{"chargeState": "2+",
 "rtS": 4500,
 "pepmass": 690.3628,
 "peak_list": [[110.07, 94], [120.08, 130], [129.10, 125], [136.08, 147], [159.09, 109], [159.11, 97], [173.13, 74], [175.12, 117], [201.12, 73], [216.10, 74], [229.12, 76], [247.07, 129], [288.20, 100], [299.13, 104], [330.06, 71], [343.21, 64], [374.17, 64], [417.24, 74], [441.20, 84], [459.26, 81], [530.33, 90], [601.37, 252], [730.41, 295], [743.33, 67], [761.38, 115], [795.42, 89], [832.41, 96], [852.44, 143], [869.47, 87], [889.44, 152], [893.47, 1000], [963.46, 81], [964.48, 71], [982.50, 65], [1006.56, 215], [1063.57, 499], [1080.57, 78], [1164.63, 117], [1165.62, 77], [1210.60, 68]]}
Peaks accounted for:
136.08,immonium Y
175.12,y(1)
216.10,b(3)
288.20,y(2)
299.13,b(4)-H2O
374.17,b(5)
417.24,y(3)
530.33,y(4)
601.37,y(5)
730.41,y(6)
893.47,y(7)
963.46,b(10)
1006.56,y(8)
1063.57,y(9)
1164.63,y(10)
Sequence: GASTGIYEALELR
How sure: confident, 99%
PTMs: none; Chemical formula: C60H98N16O21; Cleavages seen: 10 of 12; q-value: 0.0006; Precursor neutral mass: 1378.711 Da; Cleavage: one end was not made by the enzyme

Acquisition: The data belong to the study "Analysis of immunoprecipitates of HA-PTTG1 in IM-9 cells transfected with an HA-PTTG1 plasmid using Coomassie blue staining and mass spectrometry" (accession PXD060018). The sample comes from Homo sapiens. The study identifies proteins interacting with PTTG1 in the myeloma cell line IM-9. Recorded for this sample: strain: IM-9; material: cells; genotype: overexpression of HA-PTTG1; treatment: anti-HA immunoprecipitation (bait HA-PTTG1); extract: anti-HA agarose immunoprecipitate, SDS-PAGE gel bands. Digestion: trypsin. The fragmentation method was HCD, and the measurements were made on LTQ Orbitrap.